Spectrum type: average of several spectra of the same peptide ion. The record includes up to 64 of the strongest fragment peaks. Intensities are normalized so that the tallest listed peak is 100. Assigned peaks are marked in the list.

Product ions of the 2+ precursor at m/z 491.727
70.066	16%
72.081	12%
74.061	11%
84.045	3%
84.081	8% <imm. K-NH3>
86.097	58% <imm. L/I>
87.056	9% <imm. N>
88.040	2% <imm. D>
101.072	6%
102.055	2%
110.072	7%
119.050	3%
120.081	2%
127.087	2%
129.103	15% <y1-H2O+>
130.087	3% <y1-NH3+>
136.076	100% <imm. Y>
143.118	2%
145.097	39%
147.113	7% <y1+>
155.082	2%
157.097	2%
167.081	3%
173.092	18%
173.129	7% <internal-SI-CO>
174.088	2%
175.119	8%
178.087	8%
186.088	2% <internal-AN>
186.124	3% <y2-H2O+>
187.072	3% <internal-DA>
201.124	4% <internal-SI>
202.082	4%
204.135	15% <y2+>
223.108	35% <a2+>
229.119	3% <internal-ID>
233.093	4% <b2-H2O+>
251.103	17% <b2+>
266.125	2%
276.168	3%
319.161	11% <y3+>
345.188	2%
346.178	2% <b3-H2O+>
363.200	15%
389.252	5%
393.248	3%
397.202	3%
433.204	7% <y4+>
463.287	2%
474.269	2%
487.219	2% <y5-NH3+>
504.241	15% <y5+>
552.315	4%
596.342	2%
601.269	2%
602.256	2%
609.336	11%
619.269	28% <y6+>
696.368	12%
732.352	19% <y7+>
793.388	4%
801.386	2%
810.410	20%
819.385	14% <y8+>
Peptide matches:
- YSIDANN[Deamidated]GK: 99%
Chemical formula: C41H63N11O17; Share of listed intensity explained: 61%; Backbone bonds with an ion: 8 of 8

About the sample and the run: The analysed material came from Escherichia coli. Precursor fragmentation: HCD.